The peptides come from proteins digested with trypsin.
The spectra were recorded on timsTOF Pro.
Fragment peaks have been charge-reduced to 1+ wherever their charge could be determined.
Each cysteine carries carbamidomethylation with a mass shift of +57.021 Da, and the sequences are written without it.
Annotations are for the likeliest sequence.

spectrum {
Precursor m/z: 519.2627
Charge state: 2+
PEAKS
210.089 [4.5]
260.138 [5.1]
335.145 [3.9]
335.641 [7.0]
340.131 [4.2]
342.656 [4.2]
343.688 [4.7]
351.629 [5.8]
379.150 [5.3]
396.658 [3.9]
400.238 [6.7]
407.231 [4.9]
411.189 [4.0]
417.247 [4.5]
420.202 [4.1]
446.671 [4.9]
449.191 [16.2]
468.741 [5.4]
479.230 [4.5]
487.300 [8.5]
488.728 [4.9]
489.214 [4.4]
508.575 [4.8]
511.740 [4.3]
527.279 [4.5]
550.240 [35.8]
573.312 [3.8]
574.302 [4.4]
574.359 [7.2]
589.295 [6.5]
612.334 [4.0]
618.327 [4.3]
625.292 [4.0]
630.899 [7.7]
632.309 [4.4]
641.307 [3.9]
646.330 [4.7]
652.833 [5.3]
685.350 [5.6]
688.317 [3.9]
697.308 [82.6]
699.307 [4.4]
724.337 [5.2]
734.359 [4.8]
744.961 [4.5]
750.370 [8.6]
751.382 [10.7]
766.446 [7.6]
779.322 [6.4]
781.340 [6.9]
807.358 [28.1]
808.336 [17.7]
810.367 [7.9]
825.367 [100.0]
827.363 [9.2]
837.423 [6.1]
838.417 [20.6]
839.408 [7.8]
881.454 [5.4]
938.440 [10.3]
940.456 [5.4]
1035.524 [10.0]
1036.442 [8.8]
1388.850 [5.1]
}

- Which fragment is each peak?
  335.145 y2 | 449.191 y3 | 550.240 y4 | 697.308 y5 | 807.358 y6-H2O | 808.336 y6-NH3 | 825.367 y6 | 938.440 y7

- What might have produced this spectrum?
  VLQFTNCR (confidence 99%)

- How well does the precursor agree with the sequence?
  The calculated m/z equals 519.2635; accordingly, the error equals -1.5 ppm.